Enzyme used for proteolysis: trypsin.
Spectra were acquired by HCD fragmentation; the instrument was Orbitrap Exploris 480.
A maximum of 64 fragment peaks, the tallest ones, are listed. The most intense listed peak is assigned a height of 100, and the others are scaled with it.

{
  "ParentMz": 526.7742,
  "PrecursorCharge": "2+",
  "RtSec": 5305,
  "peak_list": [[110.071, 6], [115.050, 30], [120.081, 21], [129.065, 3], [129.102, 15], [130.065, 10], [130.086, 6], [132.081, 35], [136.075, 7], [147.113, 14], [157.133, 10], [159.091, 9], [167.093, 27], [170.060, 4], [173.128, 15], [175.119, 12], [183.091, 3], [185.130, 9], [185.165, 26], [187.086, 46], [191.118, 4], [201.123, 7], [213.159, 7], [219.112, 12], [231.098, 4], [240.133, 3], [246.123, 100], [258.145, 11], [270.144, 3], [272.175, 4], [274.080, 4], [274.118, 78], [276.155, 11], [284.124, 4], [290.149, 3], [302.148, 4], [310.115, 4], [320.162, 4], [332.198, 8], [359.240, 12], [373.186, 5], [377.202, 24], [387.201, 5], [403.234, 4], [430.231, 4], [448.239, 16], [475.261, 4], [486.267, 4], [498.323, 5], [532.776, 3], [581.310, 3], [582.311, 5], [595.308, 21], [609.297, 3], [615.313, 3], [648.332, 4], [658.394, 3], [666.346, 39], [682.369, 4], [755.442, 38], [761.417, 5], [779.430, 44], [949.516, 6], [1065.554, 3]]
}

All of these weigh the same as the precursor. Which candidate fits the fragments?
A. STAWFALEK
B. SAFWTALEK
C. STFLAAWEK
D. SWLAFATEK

Option D: SWLAFATEK. In terms of matched b and y ions, the counts are 2 for A, 2 for B, 2 for C and 9 for D.

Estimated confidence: very strong, 99%
What each peak is: 147.113 (y1), 276.155 (y2), 377.202 (y3), 448.239 (y4), 595.308 (y5), 666.346 (y6), 779.430 (y7), 274.118 (b2), 387.201 (b3), 129.102 (y1-H2O), 130.086 (y1-NH3), 258.145 (y2-H2O), 430.231 (y4-H2O), 648.332 (y6-H2O), 761.417 (y7-H2O), 246.123 (a2), 157.133 (LA-CO internal), 185.130 (LA internal), 191.118 (AF-CO internal), 219.112 (AF internal), 231.098 (TE internal), 290.149 (AFA internal), 302.148 (FAT-H2O internal), 320.162 (FAT internal), 332.198 (LAF internal), 403.234 (LAFA internal), 120.081 (Imm-F), 159.091 (Imm-W)